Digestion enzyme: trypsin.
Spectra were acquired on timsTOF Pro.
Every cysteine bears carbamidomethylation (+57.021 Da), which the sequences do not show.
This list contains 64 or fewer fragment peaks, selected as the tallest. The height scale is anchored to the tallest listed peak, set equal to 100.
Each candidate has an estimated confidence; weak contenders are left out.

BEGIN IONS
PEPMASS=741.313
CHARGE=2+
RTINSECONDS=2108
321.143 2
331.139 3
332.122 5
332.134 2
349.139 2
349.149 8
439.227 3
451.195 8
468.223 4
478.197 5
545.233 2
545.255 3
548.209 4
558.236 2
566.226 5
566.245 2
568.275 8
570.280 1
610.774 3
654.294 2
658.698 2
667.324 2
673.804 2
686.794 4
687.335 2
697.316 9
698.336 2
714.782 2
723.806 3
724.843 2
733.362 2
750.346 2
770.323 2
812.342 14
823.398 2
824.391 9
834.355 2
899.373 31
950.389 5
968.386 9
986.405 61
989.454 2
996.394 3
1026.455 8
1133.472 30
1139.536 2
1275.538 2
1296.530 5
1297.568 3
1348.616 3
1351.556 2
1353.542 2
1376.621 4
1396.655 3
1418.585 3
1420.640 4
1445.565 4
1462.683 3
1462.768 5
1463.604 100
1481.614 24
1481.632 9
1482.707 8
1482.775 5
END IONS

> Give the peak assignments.
439.227	y3 +TYR
568.275	y4 +E
697.316	y5 +E
812.342	y6 +D
899.373	y7 +S
986.405	y8 +S
1133.472	y9 +F
1296.530	y10 +Y
1353.542	y11 +G
349.149	b3 +QGY
968.386	y8-18
558.236	y9-18^2
331.139	b3-18
332.122	b3-17
566.226	b5-17
1481.614	p

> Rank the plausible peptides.
QGYFSSDEETYR, confident